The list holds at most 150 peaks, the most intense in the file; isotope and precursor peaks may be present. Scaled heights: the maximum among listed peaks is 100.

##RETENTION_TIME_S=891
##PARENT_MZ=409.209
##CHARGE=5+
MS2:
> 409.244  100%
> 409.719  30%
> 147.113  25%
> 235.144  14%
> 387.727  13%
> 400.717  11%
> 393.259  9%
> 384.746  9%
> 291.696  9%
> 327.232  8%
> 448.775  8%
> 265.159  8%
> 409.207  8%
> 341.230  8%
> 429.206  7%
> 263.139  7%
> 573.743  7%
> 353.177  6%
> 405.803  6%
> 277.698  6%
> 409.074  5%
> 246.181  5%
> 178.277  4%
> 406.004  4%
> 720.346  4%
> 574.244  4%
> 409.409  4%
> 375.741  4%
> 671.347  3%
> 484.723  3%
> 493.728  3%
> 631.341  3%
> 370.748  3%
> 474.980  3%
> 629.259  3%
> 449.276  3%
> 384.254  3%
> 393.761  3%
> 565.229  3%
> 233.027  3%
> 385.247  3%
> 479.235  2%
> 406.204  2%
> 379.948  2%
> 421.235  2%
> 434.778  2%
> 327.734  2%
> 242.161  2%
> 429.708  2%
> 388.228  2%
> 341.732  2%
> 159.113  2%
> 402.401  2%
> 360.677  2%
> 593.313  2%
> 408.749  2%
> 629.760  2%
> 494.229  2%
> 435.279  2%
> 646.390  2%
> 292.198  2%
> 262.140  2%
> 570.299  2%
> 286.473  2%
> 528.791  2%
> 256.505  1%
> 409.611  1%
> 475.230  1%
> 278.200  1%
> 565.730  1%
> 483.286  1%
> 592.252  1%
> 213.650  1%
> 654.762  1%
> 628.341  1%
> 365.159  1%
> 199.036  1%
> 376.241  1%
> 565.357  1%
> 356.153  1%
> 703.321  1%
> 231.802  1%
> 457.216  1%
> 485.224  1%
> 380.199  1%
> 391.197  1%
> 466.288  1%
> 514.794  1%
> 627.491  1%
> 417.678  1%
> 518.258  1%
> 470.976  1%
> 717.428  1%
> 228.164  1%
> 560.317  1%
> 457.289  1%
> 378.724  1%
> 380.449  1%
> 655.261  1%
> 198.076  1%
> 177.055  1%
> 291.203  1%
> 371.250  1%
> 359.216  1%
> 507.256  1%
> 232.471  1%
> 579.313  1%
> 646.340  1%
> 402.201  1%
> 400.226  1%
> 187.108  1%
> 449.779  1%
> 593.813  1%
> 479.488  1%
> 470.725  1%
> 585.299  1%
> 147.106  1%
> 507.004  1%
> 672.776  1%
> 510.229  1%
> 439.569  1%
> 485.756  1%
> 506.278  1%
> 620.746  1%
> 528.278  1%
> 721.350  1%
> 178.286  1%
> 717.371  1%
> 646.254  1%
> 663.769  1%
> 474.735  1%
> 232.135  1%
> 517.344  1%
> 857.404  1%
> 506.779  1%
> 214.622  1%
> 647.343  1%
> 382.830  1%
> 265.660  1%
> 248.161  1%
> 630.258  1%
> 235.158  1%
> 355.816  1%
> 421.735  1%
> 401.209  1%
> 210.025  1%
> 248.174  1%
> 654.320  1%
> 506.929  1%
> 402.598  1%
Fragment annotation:
147.113	y1
384.746	b7^2+
291.696	b5^2+
448.775	b8^2+
409.207	precursor^5+
341.230	b6^2+
429.206	y6^2+
573.743	y8^2+
405.803	precursor-17^5+
406.004	precursor-17^5+ 13C
720.346	y5
574.244	int. C[Carbamidomethyl]RQE
409.409	precursor^5+ 13C
375.741	b7-18^2+
484.723	y7-18^2+
493.728	y7^2+
629.259	y9-17^2+
449.276	b8^2+ 13C
565.229	y8-17^2+
385.247	b7^2+ 13C
406.204	precursor-17^5+ 13C2
242.161	b4^2+
429.708	y6^2+ 13C
341.732	b6^2+ 13C
360.677	y5^2+
593.313	b10^2+
629.760	y9-17^2+ 13C
494.229	y7^2+ 13C
292.198	b5^2+ 13C
286.473	y6^3+
528.791	b9^2+
409.611	precursor^5+ 13C2
565.730	y8-17^2+ 13C
213.650	b3^2+
376.241	b7-18^2+ 13C
565.357	b5-17
703.321	y5-17
485.224	y7-18^2+ 13C
466.288	b4-17
560.317	y4
449.779	b8^2+ 13C2
593.813	b10^2+ 13C
672.776	y10-17^2+
721.350	y5 13C
857.404	y6
382.830	y8^3+
630.258	y9-17^2+ 13C2
Match: RLRGVVSQC[Carbamidomethyl]EHC[Carbamidomethyl]RQEK (confidence 0.99)
PTMs: carbamidomethylation on C9 and carbamidomethylation on C12
Chemical formula: C81H140N32O26S2
Monoisotopic mass: 2041.0058 Da
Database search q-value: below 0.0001
Order not fixed by the main ion series: R1-R3, R13-E15

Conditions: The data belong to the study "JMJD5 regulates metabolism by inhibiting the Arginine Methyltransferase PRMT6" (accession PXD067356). Organisms in this study: Homo sapiens and Mus musculus. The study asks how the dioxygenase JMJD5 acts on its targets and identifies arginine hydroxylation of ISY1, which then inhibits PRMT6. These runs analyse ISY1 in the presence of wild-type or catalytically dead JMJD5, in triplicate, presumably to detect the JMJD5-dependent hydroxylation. The peptides result from digestion with trypsin. The peptide ions were fragmented by HCD; the mass spectrometer was Orbitrap Fusion Lumos.